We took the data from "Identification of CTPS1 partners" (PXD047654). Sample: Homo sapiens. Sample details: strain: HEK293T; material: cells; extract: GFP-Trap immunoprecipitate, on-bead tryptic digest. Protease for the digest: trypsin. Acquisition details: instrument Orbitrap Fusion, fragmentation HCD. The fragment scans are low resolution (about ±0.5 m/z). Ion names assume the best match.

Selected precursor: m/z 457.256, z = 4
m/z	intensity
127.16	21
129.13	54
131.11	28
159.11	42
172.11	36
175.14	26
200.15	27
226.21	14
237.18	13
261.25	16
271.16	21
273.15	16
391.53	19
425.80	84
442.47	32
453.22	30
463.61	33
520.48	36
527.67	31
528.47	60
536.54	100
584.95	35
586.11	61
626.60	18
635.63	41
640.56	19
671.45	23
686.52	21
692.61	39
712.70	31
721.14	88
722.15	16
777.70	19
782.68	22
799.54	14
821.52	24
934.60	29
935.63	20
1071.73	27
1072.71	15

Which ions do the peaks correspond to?
mz,ion
261.25,y2
821.52,y6
934.60,y7
1071.73,y8
586.11,y9++
635.63,y10++
721.14,y12++
777.70,y13++
159.11,b2
273.15,b3
129.13,y1-H2O
626.60,y10-H2O++
131.11,a2 or y2++
536.54,y8++ or y4
692.61,y11++ or y5
453.22,precursor-H2O++++
935.63,y7 isotope
1072.71,y8 isotope

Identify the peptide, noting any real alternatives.
TGNLGNVVHIERFKNK
Confidence: 99%

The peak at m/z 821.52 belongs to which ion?
The identity of the m/z 821.52 peak is y6: the last 6 residues (ERFKNK), charge 1+.

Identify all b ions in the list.
b2 and b3.

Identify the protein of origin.
Ribosomal protein eL22-like (RPL22L1, Q6P5R6), residues 48 to 63.